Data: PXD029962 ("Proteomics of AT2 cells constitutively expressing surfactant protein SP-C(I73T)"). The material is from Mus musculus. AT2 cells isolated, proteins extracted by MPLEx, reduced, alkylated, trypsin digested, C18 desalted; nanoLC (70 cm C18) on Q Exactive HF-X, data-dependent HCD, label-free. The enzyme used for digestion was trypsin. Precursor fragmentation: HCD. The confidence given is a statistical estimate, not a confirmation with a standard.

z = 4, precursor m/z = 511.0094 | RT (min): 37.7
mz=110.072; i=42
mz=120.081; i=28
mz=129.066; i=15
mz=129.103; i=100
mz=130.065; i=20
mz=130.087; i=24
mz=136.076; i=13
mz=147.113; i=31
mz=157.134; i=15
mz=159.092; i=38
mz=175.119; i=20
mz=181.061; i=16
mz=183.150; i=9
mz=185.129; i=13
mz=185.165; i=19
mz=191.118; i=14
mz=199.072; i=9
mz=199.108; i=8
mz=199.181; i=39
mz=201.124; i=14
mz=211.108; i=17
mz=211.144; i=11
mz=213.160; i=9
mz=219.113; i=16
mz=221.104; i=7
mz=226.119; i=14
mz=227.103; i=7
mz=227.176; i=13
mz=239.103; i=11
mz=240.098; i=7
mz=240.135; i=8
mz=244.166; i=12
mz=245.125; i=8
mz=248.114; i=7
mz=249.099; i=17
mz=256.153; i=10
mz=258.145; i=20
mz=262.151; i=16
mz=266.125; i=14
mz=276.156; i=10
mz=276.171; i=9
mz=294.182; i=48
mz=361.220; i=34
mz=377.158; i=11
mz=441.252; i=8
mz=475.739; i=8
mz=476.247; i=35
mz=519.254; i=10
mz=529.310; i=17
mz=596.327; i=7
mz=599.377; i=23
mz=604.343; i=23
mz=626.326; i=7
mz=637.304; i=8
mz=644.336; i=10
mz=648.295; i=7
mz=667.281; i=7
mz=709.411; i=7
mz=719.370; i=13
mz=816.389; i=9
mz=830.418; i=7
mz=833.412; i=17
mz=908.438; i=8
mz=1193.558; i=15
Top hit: ILVEQHQSSWNDKDVSR (prob. 0.99)
PTMs: none
Calculated mass: 2040.0025 Da
Mass error: +2.9 ppm
Explained intensity: 30%
Bond coverage: 9 of 16
From protein: Peroxisomal biogenesis factor 3 (Pex3, Q9QXY9)
Protein positions: 214-230
Measured neutral mass: 2040.008 Da
Peak assignments: immonium H 110.072 | a2 199.181 | immonium W 159.092 | y4 476.247 | y3 361.220 | y5 604.343 | y1 175.119 | y7 833.412 | y2 262.151 | y10 1193.558 | y6 719.370 | b2 227.176 | y7-NH3 816.389 | y2-NH3 245.125